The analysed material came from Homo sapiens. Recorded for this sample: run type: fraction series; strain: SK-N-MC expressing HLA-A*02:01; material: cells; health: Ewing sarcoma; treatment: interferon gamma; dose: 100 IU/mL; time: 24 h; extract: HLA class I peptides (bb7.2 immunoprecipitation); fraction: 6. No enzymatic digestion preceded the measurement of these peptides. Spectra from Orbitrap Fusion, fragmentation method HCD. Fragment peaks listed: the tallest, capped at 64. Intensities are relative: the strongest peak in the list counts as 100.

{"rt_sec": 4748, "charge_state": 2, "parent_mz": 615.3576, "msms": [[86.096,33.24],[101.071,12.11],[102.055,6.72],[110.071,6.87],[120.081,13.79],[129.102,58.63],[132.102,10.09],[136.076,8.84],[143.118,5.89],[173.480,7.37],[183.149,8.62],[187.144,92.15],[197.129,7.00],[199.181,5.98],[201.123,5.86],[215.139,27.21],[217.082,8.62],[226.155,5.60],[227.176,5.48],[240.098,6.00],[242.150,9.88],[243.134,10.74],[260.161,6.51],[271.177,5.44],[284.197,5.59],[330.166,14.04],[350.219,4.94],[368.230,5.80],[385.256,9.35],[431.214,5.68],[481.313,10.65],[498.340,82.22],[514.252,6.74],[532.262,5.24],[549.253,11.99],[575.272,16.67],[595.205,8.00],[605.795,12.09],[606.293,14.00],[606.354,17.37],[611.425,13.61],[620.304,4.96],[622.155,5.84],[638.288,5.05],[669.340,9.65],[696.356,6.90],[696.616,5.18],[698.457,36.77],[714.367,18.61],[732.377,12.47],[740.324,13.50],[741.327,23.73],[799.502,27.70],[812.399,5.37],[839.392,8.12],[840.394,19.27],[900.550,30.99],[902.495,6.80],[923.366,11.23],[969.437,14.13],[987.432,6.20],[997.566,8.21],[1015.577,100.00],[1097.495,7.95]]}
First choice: TLDTTSIPLRL
Conf.: 0.99
Runners-up: nothing close
PTMs: none
Theoretical neutral mass: 1228.7027 Da
Intensity explained: 58%
Bonds covered: 7 of 10
Precursor neutral mass: 1228.701 Da
Stretches of unproven order: T1-L2, P8-R10
Fragment matches:
y_1	132.102
y_4	498.340
y_5	611.425
y_6	698.457
y_7	799.502
y_8	900.550
y_9	1015.577
b_2	215.139
b_3	330.166
b_4	431.214
b_5	532.262
b_7	732.377
y_2-NH3	271.177
y_4-NH3	481.313
y_9-H2O	997.566
b_2-H2O	197.129
b_5-H2O	514.252
b_7-H2O	714.367
a_2	187.144
precursor-H2O++	606.354
int SI	201.123
int DT	217.082
immonium L/I	86.096